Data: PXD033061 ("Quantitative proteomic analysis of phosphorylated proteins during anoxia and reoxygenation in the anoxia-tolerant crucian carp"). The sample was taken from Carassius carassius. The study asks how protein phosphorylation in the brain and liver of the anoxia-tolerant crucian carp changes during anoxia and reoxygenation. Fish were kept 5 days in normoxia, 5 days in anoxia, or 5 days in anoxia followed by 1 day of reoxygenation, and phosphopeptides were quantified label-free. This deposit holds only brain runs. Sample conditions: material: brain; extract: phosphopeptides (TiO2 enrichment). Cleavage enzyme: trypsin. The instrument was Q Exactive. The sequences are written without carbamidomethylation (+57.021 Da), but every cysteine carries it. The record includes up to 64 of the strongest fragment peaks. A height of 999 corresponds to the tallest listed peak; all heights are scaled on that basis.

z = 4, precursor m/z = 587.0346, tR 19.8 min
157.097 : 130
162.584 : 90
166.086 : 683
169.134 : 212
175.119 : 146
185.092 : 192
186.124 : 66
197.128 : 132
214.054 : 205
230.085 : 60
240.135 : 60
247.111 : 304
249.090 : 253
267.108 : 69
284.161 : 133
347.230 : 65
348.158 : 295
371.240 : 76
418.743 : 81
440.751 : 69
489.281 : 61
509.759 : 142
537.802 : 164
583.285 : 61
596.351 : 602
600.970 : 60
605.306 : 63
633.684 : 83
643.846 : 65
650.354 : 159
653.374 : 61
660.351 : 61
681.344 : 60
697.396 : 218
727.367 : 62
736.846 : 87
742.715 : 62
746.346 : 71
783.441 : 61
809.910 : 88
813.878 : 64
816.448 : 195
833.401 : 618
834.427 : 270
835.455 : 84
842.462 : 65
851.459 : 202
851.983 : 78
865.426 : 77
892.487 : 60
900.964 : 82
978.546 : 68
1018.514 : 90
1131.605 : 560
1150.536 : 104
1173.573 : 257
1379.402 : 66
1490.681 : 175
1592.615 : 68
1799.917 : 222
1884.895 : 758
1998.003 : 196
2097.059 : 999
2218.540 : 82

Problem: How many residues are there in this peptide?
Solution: 21 residues long.

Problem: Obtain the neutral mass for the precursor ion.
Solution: That works out to 2344.109 Da: (m/z − 1.00728) × 4.

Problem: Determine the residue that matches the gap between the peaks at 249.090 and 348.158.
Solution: Observed difference: 99.068. Matching residue: valine (V). Residue mass: 99.068.

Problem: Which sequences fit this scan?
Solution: TM[Oxidation]VIHEKEDDLGKGGNEESLK - good, 90%

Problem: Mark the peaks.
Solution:
b2-CH4SO	185.092
int GK	186.124
int M[Oxidation]V	247.111
b2	249.090
int HE	267.108
b3-CH4SO	284.161
y3	347.230
b3	348.158
y10++	509.759
y16+++	583.285
y5	605.306
y13++	681.344
y14-H2O++	736.846
y15++	809.910
b15++	813.878
y8	833.401
y16-H2O++	865.426
y10	1018.514
y11	1131.605
b10-CH4SO	1150.536
y14	1490.681
y17	1884.895
y18	1998.003
y19	2097.059

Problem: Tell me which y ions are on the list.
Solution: y3, y5, y8, y10, y11, y13, y14, y15, y16, y17, y18 and y19.

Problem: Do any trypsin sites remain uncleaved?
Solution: 2, after K7 and K13.

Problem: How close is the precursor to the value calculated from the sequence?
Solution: From the calculated m/z, 587.0377, an error of -5.3 ppm follows.

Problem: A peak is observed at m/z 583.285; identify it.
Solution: The peak at m/z 583.285 belongs to y16+++, i.e. the last 16 residues (EKEDDLGKGGNEESLK), charge 3+.